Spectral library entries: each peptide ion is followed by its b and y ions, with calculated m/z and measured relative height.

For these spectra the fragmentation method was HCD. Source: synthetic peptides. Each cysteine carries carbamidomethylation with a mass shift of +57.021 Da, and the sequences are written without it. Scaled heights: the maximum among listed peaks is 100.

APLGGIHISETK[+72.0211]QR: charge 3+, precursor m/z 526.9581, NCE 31
169.097 26 b2+
175.119 31 y1+
282.181 26 b3+
303.178 7 y2+
323.687 8 b7++
339.203 2 b4+
367.196 42 y5++
488.267 10 b10++
509.308 92 b6+
535.783 34 y8++
604.341 19 y4+
620.836 2 y10++
646.367 6 b7+
649.347 27 y11++
705.889 100 y12++
754.415 9 y13++
820.416 50 y6+
933.500 36 y7+
1070.559 6 y8+
1297.686 2 y11+

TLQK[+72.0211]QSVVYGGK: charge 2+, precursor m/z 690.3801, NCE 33
147.113 20 y1+
204.134 34 y2+
215.139 30 b2+
261.156 66 y3+
343.198 19 b3+
424.219 100 y4+
429.240 31 b7++
519.285 6 y9++
523.287 53 y5+
543.314 15 b4+
583.314 7 y10++
622.356 17 y6+
671.372 2 b5+
709.388 62 y7+
758.404 3 b6+
837.446 59 y8+
1037.563 71 y9+
1165.621 35 y10+

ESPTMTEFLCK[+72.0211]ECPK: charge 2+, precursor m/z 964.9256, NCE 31
147.113 63 y1+
217.082 9 b2+
244.166 41 y2+
404.196 100 y3+
415.182 5 b4+